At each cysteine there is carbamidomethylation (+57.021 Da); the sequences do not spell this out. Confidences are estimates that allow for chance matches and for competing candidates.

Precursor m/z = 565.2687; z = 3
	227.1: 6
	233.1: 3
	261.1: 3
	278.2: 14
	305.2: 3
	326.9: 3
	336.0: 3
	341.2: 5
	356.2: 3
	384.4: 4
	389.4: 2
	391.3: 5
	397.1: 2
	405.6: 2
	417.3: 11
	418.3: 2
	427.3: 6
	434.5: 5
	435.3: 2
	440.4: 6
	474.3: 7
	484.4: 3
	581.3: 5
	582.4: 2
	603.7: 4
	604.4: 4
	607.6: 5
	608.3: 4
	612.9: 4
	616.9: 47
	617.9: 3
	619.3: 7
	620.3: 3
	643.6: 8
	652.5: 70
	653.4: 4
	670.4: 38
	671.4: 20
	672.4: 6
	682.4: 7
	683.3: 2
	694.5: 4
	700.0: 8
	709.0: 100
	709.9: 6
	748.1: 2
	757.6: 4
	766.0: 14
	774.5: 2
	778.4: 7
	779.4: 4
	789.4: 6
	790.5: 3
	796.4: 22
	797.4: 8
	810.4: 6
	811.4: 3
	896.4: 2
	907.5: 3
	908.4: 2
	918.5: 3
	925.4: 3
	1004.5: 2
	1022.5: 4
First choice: YNLADGIHPNEEGHK (confidence 99%)
Chemical formula: C73H108N22O25
Theoretical neutral mass: 1692.7856 Da
Precursor error: -0.8 ppm
Share of listed intensity explained: 51%
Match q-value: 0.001
Matched peaks: 341.2 y3+; 810.4 y7+; 474.3 y8++; 616.9 y11++; 652.5 y12++; 709.0 y13++; 766.0 y14++; 278.2 b2+; 391.3 b3+; 612.9 b11++; 774.5 b14++; 643.6 y12-H2O++; 811.4 y7+ 13C

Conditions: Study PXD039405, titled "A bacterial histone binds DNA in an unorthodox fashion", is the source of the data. Conditions of this sample: organism: Bdellovibrio bacteriovorus; material: cells; extract: sucrose gradient top fraction (soluble cytosolic proteins); method: LTQ Orbitrap Velos, CID, 120 min stepped gradient. The digest was prepared with trypsin. The method of fragmentation was CID. Expect fragment mass errors of up to 0.5 m/z.